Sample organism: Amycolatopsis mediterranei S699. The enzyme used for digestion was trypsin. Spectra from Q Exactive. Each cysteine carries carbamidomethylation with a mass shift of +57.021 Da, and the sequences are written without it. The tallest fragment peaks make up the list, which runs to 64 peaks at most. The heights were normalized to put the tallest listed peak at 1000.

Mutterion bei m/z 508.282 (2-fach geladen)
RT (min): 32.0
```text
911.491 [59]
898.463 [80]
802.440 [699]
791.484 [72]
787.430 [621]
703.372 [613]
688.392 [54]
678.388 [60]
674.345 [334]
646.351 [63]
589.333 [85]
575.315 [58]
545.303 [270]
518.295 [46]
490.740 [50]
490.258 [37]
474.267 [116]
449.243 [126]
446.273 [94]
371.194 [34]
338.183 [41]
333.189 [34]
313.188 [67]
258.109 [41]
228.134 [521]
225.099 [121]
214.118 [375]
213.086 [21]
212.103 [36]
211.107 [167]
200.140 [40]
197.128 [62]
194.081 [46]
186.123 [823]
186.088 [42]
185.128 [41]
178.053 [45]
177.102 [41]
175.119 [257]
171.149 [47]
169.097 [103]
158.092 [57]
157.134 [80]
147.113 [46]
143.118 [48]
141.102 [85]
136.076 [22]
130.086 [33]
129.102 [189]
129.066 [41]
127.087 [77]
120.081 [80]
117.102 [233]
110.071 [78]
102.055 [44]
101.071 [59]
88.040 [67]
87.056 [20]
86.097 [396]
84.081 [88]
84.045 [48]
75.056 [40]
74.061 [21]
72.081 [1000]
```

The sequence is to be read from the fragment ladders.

The uncharged mass of the precursor at m/z 508.282 (2+) is 1014.549 Da.

y ladder, starting at 19.018 for water plus a proton, read from the C-terminus:
y1 175.119: +156.101 = R
y3 333.189: +158.070 = a gap, perhaps A + S, or G + T
y4 446.273: +113.084 = L/I
y5 575.315: +129.042 = E
y6 646.351: +71.036 = A
y7 703.372: +57.021 = G
y8 802.440: +99.068 = V
From the last y ion to the whole peptide (MH+): 213.12 = a gap, perhaps G + R, or N + V

b series, read from the N-terminus, beginning at a proton (1.007):
b2 214.118: +213.111 = a gap, perhaps G + R, or N + V
b3 313.188: +99.070 = V

These singly charged ions give only part of the sequence: {213.111}VGAEL{158.070}R. Leu and Ile weigh the same, so both are written L.

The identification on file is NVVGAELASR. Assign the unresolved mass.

NV accounts for the 213.111 gap (calc. 213.111).
AS accounts for the 158.070 gap (calc. 158.069).
Peptide mass: 1014.546 Da (calculated).

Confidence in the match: firm, 99%
Peak labels:
mz,ion
175.119,y1
333.189,y3
446.273,y4
575.315,y5
646.351,y6
703.372,y7
802.440,y8
214.118,b2
313.188,b3
158.092,y1-NH3
87.056,a1
186.123,a2
101.071,int(GA-CO)
129.066,int(GA)
157.134,int(LA-CO)
185.128,int(LA)
228.134,int(VGA)
258.109,int(GAE)
371.194,int(GAEL)
72.081,imm V
84.045,imm E-H2O
86.097,imm L/I
102.055,imm E